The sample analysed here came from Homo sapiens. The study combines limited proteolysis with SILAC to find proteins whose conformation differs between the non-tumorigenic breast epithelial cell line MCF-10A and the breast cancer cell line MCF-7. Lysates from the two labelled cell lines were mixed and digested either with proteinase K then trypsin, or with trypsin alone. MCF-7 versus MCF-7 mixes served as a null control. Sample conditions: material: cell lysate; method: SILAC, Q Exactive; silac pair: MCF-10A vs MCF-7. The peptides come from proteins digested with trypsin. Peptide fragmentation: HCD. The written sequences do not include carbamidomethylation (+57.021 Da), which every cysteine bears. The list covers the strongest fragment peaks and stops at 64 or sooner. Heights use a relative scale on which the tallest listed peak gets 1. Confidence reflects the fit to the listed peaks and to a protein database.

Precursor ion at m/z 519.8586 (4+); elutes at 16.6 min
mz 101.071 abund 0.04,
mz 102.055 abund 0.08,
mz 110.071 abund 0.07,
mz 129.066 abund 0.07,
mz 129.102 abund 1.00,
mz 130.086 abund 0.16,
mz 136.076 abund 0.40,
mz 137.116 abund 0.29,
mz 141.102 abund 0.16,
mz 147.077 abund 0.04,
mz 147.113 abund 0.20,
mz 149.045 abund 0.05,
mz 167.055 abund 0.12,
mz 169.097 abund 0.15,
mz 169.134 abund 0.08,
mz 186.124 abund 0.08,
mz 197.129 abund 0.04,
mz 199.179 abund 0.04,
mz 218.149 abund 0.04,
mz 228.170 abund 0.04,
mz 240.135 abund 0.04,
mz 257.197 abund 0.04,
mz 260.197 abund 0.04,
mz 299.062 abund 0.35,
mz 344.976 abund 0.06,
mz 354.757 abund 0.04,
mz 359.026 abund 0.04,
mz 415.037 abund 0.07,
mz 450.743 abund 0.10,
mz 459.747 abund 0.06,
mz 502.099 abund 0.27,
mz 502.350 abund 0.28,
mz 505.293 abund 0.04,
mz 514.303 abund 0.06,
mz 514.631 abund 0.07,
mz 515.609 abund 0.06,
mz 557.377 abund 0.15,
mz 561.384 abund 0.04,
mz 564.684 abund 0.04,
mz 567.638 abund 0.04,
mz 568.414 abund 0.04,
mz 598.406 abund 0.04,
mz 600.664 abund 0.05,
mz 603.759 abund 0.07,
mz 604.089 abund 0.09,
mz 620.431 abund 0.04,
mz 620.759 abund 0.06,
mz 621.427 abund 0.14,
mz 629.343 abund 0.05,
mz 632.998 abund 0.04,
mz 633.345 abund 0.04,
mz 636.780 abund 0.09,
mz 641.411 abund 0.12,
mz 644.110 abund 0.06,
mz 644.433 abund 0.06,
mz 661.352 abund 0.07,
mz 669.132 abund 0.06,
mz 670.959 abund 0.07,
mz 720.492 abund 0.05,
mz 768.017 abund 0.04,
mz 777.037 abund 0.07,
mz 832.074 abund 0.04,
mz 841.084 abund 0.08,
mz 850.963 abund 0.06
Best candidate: APVKKLVVKGGKKKKQVLK
Conf.: secure
Next best: nothing close
Formula: C97H182N28O21; Theoretical neutral mass: 2075.4034 Da; Backbone bonds with an ion: 11 of 18; From protein: Large ribosomal subunit protein eL22 (RPL22, P35268); Residues the ladder does not order: G10-V17
Explained peaks:
mz 101.071 abund 0.04 "Imm-Q",
mz 102.055 abund 0.08 "unknown",
mz 110.071 abund 0.07 "unknown",
mz 129.066 abund 0.07 "unknown",
mz 129.102 abund 1.00 "y1-H2O",
mz 130.086 abund 0.16 "y1-NH3",
mz 136.076 abund 0.40 "unknown",
mz 137.116 abund 0.29 "unknown",
mz 141.102 abund 0.16 "a2",
mz 147.077 abund 0.04 "unknown",
mz 147.113 abund 0.20 "y1",
mz 149.045 abund 0.05 "unknown",
mz 167.055 abund 0.12 "unknown",
mz 169.097 abund 0.15 "b2",
mz 169.134 abund 0.08 "unknown",
mz 186.124 abund 0.08 "unknown",
mz 197.129 abund 0.04 "unknown",
mz 199.179 abund 0.04 "unknown",
mz 218.149 abund 0.04 "unknown",
mz 228.170 abund 0.04 "unknown",
mz 240.135 abund 0.04 "unknown",
mz 257.197 abund 0.04 "unknown",
mz 260.197 abund 0.04 "y2",
mz 299.062 abund 0.35 "unknown",
mz 344.976 abund 0.06 "unknown",
mz 354.757 abund 0.04 "unknown",
mz 359.026 abund 0.04 "unknown",
mz 415.037 abund 0.07 "unknown",
mz 450.743 abund 0.10 "unknown",
mz 459.747 abund 0.06 "unknown",
mz 502.099 abund 0.27 "y18++++",
mz 502.350 abund 0.28 "y18++++ 13C",
mz 505.293 abund 0.04 "unknown",
mz 514.303 abund 0.06 "unknown",
mz 514.631 abund 0.07 "unknown",
mz 515.609 abund 0.06 "prec-NH3++++",
mz 557.377 abund 0.15 "y10++",
mz 561.384 abund 0.04 "unknown",
mz 564.684 abund 0.04 "unknown",
mz 567.638 abund 0.04 "unknown",
mz 568.414 abund 0.04 "unknown",
mz 598.406 abund 0.04 "unknown",
mz 600.664 abund 0.05 "unknown",
mz 603.759 abund 0.07 "y16+++",
mz 604.089 abund 0.09 "y16+++ 13C",
mz 620.431 abund 0.04 "unknown",
mz 620.759 abund 0.06 "unknown",
mz 621.427 abund 0.14 "y11++",
mz 629.343 abund 0.05 "unknown",
mz 632.998 abund 0.04 "unknown",
mz 633.345 abund 0.04 "unknown",
mz 636.780 abund 0.09 "y17+++",
mz 641.411 abund 0.12 "unknown",
mz 644.110 abund 0.06 "b18+++",
mz 644.433 abund 0.06 "unknown",
mz 661.352 abund 0.07 "unknown",
mz 669.132 abund 0.06 "y18+++",
mz 670.959 abund 0.07 "y12++",
mz 720.492 abund 0.05 "y13++",
mz 768.017 abund 0.04 "unknown",
mz 777.037 abund 0.07 "y14++",
mz 832.074 abund 0.04 "unknown",
mz 841.084 abund 0.08 "y15++",
mz 850.963 abund 0.06 "unknown"